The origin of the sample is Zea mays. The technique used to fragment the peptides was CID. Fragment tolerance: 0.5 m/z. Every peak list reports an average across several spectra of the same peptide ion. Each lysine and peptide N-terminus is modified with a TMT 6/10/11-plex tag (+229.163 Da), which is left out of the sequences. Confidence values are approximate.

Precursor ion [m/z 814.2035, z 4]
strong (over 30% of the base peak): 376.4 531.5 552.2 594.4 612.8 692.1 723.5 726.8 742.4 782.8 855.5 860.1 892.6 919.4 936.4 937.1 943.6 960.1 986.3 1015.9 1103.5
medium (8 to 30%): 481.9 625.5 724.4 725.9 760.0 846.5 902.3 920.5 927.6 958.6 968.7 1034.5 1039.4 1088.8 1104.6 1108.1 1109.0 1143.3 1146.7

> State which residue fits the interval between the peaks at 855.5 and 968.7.
Spacing 113.2 -> leucine or isoleucine (L/I), residue mass 113.1.

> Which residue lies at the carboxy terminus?
K, lysine.

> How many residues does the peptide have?
A total of 22 residues.

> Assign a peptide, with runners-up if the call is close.
NEGLVLLADEVYQENIYVDNKK (prob. 99%)

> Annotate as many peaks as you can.
376.4 is y1, 481.9 is y4 2+, 531.5 is y5 2+, 726.8 is y8 2+, 936.4 is y11 2+, 986.3 is y12 2+, 1108.1 is y14 2+, 742.4 is b5, 855.5 is b6, 968.7 is b7, 692.1 is b11 2+, 902.3 is b14 2+, 1015.9 is b16 2+, 1146.7 is b18 2+, 927.6 is y11-H2O 2+, 625.5 is b4-H2O

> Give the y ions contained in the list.
y1, y4, y5, y8, y11, y12 and y14.